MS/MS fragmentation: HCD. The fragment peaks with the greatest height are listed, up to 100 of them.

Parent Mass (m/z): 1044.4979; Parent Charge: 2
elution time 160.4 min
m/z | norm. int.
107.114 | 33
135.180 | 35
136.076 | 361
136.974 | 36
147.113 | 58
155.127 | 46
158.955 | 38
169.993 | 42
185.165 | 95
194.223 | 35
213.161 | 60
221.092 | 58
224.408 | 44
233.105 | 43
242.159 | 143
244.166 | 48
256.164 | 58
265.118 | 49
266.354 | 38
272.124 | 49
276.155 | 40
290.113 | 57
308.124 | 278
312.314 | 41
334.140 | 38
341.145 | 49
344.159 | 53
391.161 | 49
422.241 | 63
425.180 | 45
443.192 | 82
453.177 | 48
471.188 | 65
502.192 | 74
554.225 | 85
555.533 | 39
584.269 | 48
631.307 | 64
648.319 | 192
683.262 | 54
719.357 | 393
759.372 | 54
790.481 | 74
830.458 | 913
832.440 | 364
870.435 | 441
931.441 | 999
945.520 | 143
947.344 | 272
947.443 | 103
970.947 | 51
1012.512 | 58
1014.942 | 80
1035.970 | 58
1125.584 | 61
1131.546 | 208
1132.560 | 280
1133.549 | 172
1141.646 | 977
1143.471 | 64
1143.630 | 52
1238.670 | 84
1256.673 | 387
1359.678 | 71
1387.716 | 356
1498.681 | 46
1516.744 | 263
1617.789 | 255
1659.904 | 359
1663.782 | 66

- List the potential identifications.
  YGSYTEMDPVIIASEGVEK (99%)

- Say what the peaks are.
  136.076 (Y immonium), 147.113 (y1), 185.165 (int VI-CO), 213.161 (int VI), 221.092 (b2), 265.118 (int YT), 276.155 (y2), 290.113 (b3-H2O), 308.124 (b3), 443.192 (a4), 453.177 (b4-H2O), 471.188 (b4), 554.225 (b5-H2O), 648.319 (y6), 683.262 (b6-H2O), 719.357 (y7), 832.440 (y8), 945.520 (y9), 947.344 (b8), 1141.646 (y11), 1143.471 (b10), 1238.670 (y12-H2O), 1256.673 (y12), 1387.716 (y13), 1516.744 (y14), 1617.789 (y15)

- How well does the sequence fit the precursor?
  m/z calculated: 1044.4957. Resulting error: +2.1 ppm.

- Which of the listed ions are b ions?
  b2, b3, b4, b8 and b10.

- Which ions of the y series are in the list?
  y1, y2, y6, y7, y8, y9, y11, y12, y13, y14 and y15.